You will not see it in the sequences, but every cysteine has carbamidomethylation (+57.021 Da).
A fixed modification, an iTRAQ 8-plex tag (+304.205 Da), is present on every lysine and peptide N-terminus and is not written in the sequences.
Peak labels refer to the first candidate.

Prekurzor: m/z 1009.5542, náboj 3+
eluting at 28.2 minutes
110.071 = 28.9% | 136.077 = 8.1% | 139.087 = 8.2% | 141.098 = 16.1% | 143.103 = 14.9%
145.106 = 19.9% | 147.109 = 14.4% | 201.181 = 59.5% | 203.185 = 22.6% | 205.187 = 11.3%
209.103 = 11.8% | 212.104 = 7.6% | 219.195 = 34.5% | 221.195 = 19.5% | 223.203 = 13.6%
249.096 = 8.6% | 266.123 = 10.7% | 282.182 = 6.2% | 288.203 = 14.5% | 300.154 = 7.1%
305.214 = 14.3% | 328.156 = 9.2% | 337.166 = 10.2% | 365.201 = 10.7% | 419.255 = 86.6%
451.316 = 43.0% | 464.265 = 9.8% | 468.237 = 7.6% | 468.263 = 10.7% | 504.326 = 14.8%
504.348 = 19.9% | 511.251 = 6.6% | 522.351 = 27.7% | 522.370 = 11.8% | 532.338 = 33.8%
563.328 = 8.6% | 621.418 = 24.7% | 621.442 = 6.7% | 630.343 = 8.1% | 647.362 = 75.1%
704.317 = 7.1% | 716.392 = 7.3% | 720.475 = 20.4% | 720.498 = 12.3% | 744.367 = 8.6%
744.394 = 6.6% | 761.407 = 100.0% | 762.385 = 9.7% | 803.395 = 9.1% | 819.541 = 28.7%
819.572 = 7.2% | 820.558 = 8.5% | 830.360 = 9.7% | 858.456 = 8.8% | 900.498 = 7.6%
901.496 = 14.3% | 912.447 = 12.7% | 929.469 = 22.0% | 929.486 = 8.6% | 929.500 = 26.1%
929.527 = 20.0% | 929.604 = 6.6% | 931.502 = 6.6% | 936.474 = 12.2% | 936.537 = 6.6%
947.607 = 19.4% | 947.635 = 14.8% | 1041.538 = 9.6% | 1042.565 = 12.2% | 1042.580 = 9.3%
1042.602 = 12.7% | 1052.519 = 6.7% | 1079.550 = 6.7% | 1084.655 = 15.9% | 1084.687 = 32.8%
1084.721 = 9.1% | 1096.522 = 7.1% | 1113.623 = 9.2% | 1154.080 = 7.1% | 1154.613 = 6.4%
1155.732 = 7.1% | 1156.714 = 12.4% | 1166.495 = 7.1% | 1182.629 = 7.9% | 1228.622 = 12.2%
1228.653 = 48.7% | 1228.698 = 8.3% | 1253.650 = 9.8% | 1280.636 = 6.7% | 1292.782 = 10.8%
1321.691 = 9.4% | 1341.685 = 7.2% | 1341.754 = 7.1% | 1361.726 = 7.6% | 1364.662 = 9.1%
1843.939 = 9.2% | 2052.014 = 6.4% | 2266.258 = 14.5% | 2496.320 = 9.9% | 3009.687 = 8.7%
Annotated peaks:
ion	m/z
y1 +K	451.316
y2 +A	522.351
y3 +V	621.418
y4 +V	720.498
y5 +V	819.572
y6 +Q	947.607
y7 +H	1084.687
y8 +A	1155.732
y9 +H	1292.782
y18	2266.258
b1 +N	419.255
b2 +I	532.338
b3 +D	647.362
b4 +N	761.407
b5 +P	858.456
b6 +A	929.500
b7 +I	1042.580
b8 +A	1113.623
b9 +D	1228.653
b10 +I	1341.754
b14++	936.474
b18++	1154.080
b3-NH3	630.343
b4-NH3	744.394
a2	504.348
internal-HA	209.103
internal-NP	212.104
internal-HQ	266.123
internal-PAI	282.182
internal-IAD	300.154
imm H	110.071
imm Y	136.077
whole tag	305.214
Call: NIDNPAIADIYTEHAHQVVVAK
Reliability: very strong, 99%
Modified residues: only the fixed ones; Calculated mass: 3025.6446 Da; Mass error: -1.3 ppm; Cleavages seen: 19 of 21; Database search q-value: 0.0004; Protein match: WD repeat-containing protein 1 (Wdr1, O88342); Precursor neutral mass: 3025.641 Da; Residues whose order the peaks leave open: Y11-E13

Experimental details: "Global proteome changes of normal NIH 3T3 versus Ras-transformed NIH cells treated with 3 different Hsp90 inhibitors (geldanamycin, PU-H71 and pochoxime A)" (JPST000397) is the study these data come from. Sample origin: Mus musculus. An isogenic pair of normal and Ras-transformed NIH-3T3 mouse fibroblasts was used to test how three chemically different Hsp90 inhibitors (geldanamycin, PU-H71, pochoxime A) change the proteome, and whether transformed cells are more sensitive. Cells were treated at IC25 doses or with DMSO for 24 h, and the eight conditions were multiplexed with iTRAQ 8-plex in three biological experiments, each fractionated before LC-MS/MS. Sample details: material: cultured fibroblast cells; time: 24 h treatment; medium: DMEM with 10% fetal bovine serum; mixed in run: normal NIH-3T3 and Ras-transformed NIH-3T3 cells treated with vehicle (DMSO), geldanamycin, PU-H71 or pochoxime A. Peptides were generated by digestion with trypsin. The mass spectrometer used for acquisition was TripleTOF 5600.